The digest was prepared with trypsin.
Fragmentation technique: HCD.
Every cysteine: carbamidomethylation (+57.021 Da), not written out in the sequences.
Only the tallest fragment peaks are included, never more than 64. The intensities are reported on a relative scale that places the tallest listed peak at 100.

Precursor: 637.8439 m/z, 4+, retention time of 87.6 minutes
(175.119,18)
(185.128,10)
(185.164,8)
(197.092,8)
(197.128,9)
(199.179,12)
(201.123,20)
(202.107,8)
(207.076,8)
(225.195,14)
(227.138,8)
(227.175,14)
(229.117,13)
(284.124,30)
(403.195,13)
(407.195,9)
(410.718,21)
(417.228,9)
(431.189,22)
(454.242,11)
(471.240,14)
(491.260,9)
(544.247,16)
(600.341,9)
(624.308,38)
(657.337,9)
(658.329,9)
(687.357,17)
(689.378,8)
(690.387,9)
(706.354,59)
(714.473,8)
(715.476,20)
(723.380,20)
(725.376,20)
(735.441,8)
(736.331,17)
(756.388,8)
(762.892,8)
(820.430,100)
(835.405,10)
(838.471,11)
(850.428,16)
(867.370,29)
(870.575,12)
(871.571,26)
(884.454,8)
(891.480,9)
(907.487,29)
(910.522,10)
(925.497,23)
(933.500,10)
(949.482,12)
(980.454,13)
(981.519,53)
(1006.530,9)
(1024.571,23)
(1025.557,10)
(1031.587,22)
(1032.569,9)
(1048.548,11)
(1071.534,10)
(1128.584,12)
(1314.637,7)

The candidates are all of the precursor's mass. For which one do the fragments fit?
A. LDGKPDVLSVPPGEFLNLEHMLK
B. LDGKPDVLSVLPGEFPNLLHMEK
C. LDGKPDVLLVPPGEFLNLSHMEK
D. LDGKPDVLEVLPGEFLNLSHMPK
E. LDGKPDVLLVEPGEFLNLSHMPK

(B)
The b and y ion matches total 8 for A, 16 for B, 6 for C, 3 for D and 3 for E.

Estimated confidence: very strong
Peak labels:
* 201.12 = a2
* 229.12 = b2
* 284.12 = internal PGE
* 407.20 = y3
* 431.19 = internal PGEF
* 454.24 = b9-H2O++
* 471.24 = y12+++
* 491.26 = y8++
* 544.25 = y4
* 657.34 = y5
* 706.35 = y12++
* 725.38 = b7
* 762.89 = y13++
* 838.47 = b8
* 884.45 = y7
* 907.49 = b9-H2O
* 925.50 = b9
* 981.52 = y8
* 1024.57 = b10
* 1128.58 = y9
* 1314.64 = y11
Probably mixed in: LAM[Oxidation]QEFMILPVGASSFR, 3+, precursor 638.33. Ions: y1 175.12, b2 185.13, y6 624.31, y7 723.38, b6 736.33, y8 820.43, b7 867.37, b8 980.45